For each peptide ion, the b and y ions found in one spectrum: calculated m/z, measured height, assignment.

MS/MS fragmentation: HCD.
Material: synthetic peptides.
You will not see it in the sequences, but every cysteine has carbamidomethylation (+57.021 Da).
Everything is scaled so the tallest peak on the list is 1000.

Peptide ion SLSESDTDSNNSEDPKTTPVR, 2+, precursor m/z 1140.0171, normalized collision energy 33
[
175.119:40 [y1]
201.123:80 [b2]
288.155:40 [b3]
371.240:170 [y3]
472.288:110 [y4]
573.336:90 [y5]
720.305:20 [b7]
722.855:30 [y13 2+]
798.483:1000 [y7]
913.510:40 [y8]
931.922:40 [y17 2+]
1042.553:40 [y9]
1129.585:80 [y10]
1243.628:70 [y11]
1357.671:50 [y12]
1444.703:90 [y13]
1559.730:40 [y14]
]

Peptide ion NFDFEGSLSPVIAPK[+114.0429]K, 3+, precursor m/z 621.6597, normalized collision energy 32
[
147.113:40 [y1]
243.655:20 [y3 2+]
262.119:160 [b2]
279.174:20 [y4 2+]
377.146:130 [b3]
389.251:70 [y2]
433.777:230 [y7 2+]
477.293:30 [y8 2+]
486.303:1000 [y3]
524.214:30 [b4]
557.341:480 [y4]
653.257:50 [b5]
670.425:500 [y5]
710.278:30 [b6]
769.493:140 [y6]
797.310:80 [b7]
866.546:440 [y7]
910.394:30 [b8]
953.578:110 [y8]
997.426:40 [b9]
1066.662:20 [y9]
1210.715:30 [y11]
]

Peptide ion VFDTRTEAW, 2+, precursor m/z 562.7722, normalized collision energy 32
[
205.097:260 [y1]
247.144:100 [b2]
276.134:90 [y2]
362.171:10 [b3]
513.238:100 [y8 2+]
619.320:20 [b5]
662.326:40 [y5]
720.367:20 [b6]
763.373:490 [y6]
849.410:230 [b7]
878.400:1000 [y7]
920.447:250 [b8]
1025.469:410 [y8]
]

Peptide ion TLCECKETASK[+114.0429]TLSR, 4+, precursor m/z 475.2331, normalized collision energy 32
[
175.119:180 [y1]
215.139:270 [b2]
262.151:340 [y2]
359.714:50 [y5 2+]
375.170:30 [b3]
375.235:460 [y3]
403.230:110 [y6 2+]
438.749:20 [y7 2+]
476.283:1000 [y4]
561.931:90 [y13 3+]
617.841:50 [y10 2+]
697.856:100 [y11 2+]
718.421:110 [y5]
762.378:50 [y12 2+]
805.453:180 [y6]
842.393:90 [y13 2+]
876.490:80 [y7]
977.537:50 [y8]
1106.580:40 [y9]
]

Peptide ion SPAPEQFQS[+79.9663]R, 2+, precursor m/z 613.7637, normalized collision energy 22
[
175.119:70 [y1]
185.092:420 [b2]
256.129:930 [b3]
342.117:30 [y2]
353.182:30 [b4]
482.225:50 [b5]
486.203:700 [y7 2+]
521.721:470 [y8 2+]
570.248:200 [y9 2+]
610.283:70 [b6]
617.244:90 [y4]
745.303:40 [y5]
757.352:40 [b7]
885.410:40 [b8]
971.398:1000 [y7]
1042.435:260 [y8]
]